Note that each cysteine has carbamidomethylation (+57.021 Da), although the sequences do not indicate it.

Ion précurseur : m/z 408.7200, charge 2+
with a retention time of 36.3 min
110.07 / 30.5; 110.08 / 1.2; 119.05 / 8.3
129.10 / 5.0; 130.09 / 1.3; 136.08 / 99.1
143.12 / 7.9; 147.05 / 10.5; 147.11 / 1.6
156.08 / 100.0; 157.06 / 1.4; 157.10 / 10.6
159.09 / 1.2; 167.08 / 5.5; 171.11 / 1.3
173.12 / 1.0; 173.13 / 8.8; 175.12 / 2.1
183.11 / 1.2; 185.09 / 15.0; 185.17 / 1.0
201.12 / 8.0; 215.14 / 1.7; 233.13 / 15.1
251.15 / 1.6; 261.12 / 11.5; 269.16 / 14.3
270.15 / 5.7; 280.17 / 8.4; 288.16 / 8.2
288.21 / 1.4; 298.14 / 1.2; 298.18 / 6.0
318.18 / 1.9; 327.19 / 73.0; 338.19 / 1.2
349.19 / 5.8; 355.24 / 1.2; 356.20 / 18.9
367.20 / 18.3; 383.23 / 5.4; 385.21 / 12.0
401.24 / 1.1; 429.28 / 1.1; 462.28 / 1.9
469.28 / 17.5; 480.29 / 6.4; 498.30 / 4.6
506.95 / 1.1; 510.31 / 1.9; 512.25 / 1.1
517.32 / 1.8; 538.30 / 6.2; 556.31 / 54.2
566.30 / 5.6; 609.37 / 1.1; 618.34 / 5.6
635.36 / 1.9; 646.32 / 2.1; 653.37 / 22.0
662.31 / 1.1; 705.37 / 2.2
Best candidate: YPSLSLH, 0.50; or YPSLSIH, 0.50
Precursor neutral mass: 815.425 Da
Annotation under the best match: {"156.08": "y1 +H", "269.16": "y2 +L", "356.20": "y3 +S", "469.28": "y4 +L", "556.31": "y5 +S", "653.37": "y6 +P", "327.19": "y6^2+", "261.12": "b2 +YP", "251.15": "y2-18", "338.19": "y3-18", "538.30": "y5-18", "635.36": "y6-18", "318.18": "y6-18^2+", "233.13": "a2", "157.10": "internal-PS-28", "167.08": "internal-PS-18", "173.13": "internal-SL-28", "183.11": "internal-SL-18", "185.09": "internal-PS", "201.12": "internal-SL", "270.15": "internal-SLS-18", "280.17": "internal-PSL-18", "288.16": "internal-SLS", "298.18": "internal-PSL", "385.21": "internal-PSLS", "401.24": "internal-SLSL", "498.30": "internal-PSLSL", "110.07": "Imm-H", "136.08": "Imm-Y"}

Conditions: The sample comes from Homo sapiens. Which fragmentation method? HCD.